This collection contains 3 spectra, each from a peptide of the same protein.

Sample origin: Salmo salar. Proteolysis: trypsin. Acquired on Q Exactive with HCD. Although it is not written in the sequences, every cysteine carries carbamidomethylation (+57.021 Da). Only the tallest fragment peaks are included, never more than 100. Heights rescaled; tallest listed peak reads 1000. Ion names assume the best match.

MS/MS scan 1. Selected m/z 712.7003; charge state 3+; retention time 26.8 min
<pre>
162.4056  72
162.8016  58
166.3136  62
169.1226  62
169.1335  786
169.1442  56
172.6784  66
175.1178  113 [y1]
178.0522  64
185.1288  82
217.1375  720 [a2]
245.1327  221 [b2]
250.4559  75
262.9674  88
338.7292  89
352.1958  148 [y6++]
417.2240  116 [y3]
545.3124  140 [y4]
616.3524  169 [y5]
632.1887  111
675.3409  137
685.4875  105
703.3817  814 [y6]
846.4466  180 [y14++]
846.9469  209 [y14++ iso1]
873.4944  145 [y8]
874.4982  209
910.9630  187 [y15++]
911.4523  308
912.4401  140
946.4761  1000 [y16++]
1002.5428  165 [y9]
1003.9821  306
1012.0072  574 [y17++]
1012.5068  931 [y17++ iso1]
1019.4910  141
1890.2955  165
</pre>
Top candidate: IMAEIREQYEAVSAKNQR [99%]

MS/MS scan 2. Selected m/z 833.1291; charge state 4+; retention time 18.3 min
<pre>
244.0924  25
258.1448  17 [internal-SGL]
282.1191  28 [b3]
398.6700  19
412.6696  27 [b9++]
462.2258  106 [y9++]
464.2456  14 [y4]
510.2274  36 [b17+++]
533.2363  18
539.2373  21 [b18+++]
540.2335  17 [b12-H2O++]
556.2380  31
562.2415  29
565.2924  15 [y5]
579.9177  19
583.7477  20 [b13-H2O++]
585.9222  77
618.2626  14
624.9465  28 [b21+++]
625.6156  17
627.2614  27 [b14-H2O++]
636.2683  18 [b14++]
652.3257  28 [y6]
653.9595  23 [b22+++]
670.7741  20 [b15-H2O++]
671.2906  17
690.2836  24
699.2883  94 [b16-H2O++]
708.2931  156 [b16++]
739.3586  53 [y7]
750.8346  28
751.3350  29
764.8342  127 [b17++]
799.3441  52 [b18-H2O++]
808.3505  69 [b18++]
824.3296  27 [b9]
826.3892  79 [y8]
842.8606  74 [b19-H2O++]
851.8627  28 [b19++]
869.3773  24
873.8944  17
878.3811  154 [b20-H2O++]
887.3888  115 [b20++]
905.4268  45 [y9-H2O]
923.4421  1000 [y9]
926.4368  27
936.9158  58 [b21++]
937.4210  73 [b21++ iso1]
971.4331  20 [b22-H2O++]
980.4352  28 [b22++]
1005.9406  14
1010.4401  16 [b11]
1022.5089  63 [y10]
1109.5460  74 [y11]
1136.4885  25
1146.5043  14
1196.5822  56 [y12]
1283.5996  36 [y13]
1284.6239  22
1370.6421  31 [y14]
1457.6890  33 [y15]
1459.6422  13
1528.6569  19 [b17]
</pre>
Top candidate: SGHGSSSSHVSSSSSGLSSAVSSSSSVPSSSTSTTR [99%]

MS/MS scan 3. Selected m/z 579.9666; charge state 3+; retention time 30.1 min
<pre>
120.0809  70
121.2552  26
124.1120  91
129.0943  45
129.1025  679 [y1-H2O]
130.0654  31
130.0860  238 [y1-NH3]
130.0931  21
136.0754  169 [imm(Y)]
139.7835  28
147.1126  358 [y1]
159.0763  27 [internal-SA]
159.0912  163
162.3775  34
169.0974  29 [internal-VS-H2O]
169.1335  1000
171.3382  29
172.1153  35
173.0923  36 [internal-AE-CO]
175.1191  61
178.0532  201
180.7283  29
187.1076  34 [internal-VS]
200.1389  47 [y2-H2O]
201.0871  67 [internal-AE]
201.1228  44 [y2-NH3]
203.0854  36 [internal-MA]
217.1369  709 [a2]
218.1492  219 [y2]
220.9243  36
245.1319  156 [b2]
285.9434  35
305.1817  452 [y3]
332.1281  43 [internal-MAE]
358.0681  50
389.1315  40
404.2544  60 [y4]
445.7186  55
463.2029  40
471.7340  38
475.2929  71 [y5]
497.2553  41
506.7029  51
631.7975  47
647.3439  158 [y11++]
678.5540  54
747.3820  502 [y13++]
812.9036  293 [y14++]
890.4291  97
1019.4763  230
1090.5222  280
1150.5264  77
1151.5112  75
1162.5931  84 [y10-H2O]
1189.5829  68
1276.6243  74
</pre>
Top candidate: IMAEIREQYEAVSAK [99%]

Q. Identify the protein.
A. Keratin, type I cytoskeletal 13 (LOC106564961, A0A1S3L7Q7).

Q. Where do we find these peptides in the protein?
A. IMAEIREQYEAVSAK (288-302), IMAEIREQYEAVSAKNQR (288-305), SGHGSSSSHVSSSSSGLSSAVSSSSSVPSSSTSTTR (436-471).

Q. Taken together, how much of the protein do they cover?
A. That is 54 of 495 residues, so 11%.